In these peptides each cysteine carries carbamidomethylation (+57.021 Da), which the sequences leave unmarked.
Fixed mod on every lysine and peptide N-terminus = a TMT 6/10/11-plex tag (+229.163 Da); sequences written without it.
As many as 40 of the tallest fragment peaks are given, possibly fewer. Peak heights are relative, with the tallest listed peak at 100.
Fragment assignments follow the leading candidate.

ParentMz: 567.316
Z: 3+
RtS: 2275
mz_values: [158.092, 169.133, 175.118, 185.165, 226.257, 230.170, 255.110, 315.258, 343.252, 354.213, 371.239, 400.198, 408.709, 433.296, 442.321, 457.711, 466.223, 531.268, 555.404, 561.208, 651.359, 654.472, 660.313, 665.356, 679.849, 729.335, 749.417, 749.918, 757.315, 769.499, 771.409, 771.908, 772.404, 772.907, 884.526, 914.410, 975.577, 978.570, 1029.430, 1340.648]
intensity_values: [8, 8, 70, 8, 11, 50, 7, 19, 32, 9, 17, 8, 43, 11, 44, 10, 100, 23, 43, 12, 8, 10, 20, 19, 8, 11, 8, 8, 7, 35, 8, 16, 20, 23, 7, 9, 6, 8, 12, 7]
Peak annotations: 466.22 -> y_7²⁺, 175.12 -> y_1, 230.17 -> whole tag, 442.32 -> b_2, 555.40 -> b_3, 408.71 -> y_6²⁺, 769.50 -> b_5, 343.25 -> b_1, 531.27 -> y_4, 660.31 -> y_5, 315.26 -> a_1, 665.36 -> b_9²⁺, 371.24 -> y_3, 1029.43 -> y_8-NH3, 561.21 -> int(DREC), 457.71 -> y_7-NH3²⁺, 654.47 -> b_4, 354.21 -> y_3-NH3, 914.41 -> y_7-NH3, 158.09 -> y_1-NH3, 400.20 -> y_6-NH3²⁺, 884.53 -> b_6, 1340.65 -> y_11-NH3
Proposed sequence: IVLVDDRECPVR
How sure: confident, 99%
Calculated mass: 1698.9290 Da | Organism: Homo sapiens | Precursor neutral mass: 1698.926 Da

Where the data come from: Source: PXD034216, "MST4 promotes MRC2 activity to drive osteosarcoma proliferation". Sampled organism(s): Homo sapiens. Peptides were generated by digestion with trypsin. The instrument was Orbitrap Fusion, and the fragmentation method was HCD.